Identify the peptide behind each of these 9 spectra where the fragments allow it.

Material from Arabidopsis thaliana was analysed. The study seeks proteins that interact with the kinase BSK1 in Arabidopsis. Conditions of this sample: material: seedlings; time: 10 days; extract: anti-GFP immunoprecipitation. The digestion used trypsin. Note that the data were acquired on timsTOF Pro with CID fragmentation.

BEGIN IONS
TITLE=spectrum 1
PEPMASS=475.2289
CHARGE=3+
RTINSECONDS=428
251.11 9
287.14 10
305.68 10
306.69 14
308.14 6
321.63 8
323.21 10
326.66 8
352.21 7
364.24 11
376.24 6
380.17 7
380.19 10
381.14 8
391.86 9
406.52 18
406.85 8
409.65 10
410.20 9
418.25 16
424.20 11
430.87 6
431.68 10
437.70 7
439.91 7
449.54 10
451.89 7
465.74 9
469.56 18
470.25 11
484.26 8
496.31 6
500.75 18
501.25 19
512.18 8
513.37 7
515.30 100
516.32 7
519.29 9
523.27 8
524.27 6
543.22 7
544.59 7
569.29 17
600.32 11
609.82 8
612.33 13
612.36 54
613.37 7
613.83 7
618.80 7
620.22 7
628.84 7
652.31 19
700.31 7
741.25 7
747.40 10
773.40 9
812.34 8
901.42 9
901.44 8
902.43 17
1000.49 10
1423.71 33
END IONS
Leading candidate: ATNHVEC(+57.02)PPKDR 99%
Precursor error: -1.8 ppm
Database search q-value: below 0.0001
Neutral mass: 1422.665 Da
Residues whose order the peaks leave open: A1-N3, K10-R12
Peak annotations:
- 287.14: b3
- 323.21: int. PPK
- 326.66: b6++
- 418.25: y3
- 424.20: b4
- 469.56: p-NH3+++
- 500.75: y8++
- 501.25: y8++ isotope
- 515.30: y4
- 523.27: b5
- 569.29: y9++
- 612.36: y5
- 652.31: b6
- 812.34: b7
- 901.42: y7
- 1000.49: y8

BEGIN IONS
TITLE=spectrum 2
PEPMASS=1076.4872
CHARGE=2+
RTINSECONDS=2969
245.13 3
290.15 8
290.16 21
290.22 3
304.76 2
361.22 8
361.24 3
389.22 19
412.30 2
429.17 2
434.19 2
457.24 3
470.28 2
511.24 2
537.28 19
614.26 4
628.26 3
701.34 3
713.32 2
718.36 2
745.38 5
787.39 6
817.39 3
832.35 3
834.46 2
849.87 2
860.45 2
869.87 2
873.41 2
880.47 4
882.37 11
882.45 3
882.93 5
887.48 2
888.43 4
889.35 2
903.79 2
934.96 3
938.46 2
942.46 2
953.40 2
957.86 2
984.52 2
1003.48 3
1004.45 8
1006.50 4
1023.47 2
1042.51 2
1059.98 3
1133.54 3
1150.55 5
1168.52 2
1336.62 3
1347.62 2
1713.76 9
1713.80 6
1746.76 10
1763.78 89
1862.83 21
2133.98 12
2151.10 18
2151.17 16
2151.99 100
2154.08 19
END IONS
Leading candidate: AAFVPDSENAFDTSYFQSR 90%
Precursor error: +2.5 ppm
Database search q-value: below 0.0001
Neutral mass: 2150.960 Da
Residues whose order the peaks leave open: A1-F3, P5-E8, N9-D12, S14-Y15, F16-R19
Peak annotations:
- 290.15: b3
- 361.22: a4
- 389.22: b4
- 429.17: int. PDSE
- 537.28: y4
- 787.39: y6
- 817.39: b8
- 882.37: y15++
- 888.43: y7
- 1347.62: b13-H2O
- 1746.76: y15-NH3
- 1763.78: y15
- 1862.83: y16
- 2151.99: p

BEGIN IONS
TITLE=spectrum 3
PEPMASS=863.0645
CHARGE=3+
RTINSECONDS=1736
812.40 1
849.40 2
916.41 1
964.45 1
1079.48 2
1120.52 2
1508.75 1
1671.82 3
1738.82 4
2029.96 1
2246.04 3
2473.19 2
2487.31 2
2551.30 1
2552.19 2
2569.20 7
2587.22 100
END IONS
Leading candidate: NGGIDTDKDYPYKGVDGTC(+57.02)DQIR 90%
Precursor error: +2.3 ppm
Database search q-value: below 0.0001
Neutral mass: 2586.172 Da
Residues whose order the peaks leave open: G2-I4, D5-T6, D7-D9, P11-K13, G14-V15, G17-R23
Peak annotations:
- 812.40: b15++
- 849.40: y7
- 916.41: b9
- 1079.48: b10
- 1120.52: y10
- 1508.75: y13
- 1671.82: y14
- 1738.82: b16
- 2029.96: y17
- 2246.04: y19
- 2473.19: y22
- 2587.22: p

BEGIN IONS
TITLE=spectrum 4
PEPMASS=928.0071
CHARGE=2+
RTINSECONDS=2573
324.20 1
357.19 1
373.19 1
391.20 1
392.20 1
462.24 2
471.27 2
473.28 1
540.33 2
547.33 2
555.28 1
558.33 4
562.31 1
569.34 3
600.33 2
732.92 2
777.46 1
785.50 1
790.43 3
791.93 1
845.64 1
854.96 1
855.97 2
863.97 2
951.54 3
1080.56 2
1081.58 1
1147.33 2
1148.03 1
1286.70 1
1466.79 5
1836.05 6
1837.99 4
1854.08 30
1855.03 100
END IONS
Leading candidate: KFDALTVETFGTRIEK 90%
Precursor error: +5.9 ppm
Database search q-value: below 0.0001
Neutral mass: 1854.000 Da
Residues whose order the peaks leave open: F2-D3, L5-E8, T9-R13
Peak annotations:
- 373.19: b3-H2O
- 391.20: b3
- 462.24: b4
- 732.92: y13++
- 790.43: b14++
- 854.96: b15++
- 863.97: y15++
- 951.54: y8
- 1466.79: b13
- 1855.03: p

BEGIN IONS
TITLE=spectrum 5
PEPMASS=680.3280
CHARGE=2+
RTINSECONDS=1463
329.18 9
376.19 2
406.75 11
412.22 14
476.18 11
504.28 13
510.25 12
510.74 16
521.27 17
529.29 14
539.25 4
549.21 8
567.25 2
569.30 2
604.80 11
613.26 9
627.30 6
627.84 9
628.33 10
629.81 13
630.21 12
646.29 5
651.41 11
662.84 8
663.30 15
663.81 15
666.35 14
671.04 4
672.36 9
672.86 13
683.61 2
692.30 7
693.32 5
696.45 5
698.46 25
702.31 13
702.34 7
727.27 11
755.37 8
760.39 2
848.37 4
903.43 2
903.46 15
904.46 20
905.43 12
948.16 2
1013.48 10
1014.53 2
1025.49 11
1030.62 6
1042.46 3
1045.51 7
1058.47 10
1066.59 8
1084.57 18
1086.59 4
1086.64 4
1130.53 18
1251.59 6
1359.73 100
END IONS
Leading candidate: TQVTVEYYNDK 90%
Precursor error: +4.4 ppm
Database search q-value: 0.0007
Neutral mass: 1358.641 Da
Residues whose order the peaks leave open: T4-V5, N9-K11
Peak annotations:
- 329.18: b3
- 376.19: y3
- 412.22: b4-H2O
- 529.29: b5
- 539.25: y4
- 629.81: y10++
- 702.31: y5
- 1013.48: y8-H2O
- 1130.53: y9

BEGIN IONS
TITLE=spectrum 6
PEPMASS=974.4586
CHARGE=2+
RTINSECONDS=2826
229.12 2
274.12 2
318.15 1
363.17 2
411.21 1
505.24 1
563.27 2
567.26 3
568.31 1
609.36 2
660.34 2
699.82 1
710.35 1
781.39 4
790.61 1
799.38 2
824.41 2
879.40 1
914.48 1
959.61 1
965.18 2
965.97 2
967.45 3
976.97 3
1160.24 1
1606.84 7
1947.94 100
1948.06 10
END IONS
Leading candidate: FGFSQKEVEDAFETSAR 90%
Precursor error: +0.8 ppm
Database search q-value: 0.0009
Source protein: Sorbitol dehydrogenase (SDH, Q9FJ95)
Protein's organism: Arabidopsis thaliana
Neutral mass: 1946.903 Da
Residues whose order the peaks leave open: F1-Q5, K6-D10, E13-R17
Peak annotations:
- 563.27: y5
- 567.26: b5
- 710.35: y6
- 781.39: y7

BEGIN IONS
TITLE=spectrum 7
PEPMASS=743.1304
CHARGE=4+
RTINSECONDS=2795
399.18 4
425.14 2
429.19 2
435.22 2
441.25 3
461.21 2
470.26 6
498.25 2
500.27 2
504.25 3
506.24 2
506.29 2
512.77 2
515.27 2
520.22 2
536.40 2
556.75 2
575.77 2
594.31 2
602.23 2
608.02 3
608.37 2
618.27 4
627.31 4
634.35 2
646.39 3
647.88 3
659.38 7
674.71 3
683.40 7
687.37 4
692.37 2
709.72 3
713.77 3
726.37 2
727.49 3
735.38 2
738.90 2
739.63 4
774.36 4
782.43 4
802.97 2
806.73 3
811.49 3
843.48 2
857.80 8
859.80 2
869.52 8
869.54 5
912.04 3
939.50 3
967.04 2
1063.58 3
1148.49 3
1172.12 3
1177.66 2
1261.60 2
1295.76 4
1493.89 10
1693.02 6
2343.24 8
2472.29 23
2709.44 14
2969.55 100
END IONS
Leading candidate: GFGHVEFASSEEAQKALEFHGRPLLGR 90%
Precursor error: -0.6 ppm
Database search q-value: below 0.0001
Neutral mass: 2968.492 Da
Residues whose order the peaks leave open: G1-H4, A8-E11, E12-A13, L17-R27
Peak annotations:
- 399.18: b4
- 498.25: b5
- 608.02: y16+++
- 647.88: y11++
- 683.40: y12++
- 774.36: b7
- 802.97: y14-NH3++
- 811.49: y14++
- 857.80: y23+++
- 967.04: y17-H2O++
- 1148.49: b11
- 1172.12: y21++
- 1493.89: y13
- 2343.24: y21
- 2472.29: y22

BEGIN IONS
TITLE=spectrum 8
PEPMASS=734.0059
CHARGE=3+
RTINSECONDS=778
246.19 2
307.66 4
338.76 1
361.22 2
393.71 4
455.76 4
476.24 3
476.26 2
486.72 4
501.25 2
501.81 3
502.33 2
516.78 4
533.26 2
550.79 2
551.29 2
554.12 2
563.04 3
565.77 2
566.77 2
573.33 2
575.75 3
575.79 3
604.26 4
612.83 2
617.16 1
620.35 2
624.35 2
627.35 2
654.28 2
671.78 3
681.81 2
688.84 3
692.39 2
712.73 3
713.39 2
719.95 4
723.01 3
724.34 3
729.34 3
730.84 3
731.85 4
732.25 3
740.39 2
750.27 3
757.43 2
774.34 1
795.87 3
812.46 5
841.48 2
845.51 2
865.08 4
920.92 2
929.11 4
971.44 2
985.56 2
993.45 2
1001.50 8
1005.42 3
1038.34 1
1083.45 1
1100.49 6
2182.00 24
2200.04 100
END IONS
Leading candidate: KSHRDDVYVEDDQHDSVR 90%
Precursor error: +0.8 ppm
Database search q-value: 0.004
Neutral mass: 2198.996 Da
Residues whose order the peaks leave open: K1-V7, D11-H14, S16-R18
Peak annotations:
- 361.22: y3
- 476.24: y4
- 501.25: b8++
- 550.79: b9++
- 681.81: y11++
- 724.34: y6-NH3
- 971.44: y8
- 1001.50: b8
- 1083.45: y9-NH3
- 1100.49: y9

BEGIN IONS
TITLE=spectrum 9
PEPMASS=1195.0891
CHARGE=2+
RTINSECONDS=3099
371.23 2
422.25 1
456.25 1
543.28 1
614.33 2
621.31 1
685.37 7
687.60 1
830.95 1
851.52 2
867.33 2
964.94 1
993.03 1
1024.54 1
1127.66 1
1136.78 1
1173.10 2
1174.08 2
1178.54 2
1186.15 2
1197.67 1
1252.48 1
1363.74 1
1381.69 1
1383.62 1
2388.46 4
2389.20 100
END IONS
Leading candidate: (+42.01)-MEESKQNYDLTPLIAPNLDR 60%; anything else 40%
Neutral mass: 2388.164 Da
Peak annotations:
- 614.33: y5
- 685.37: y6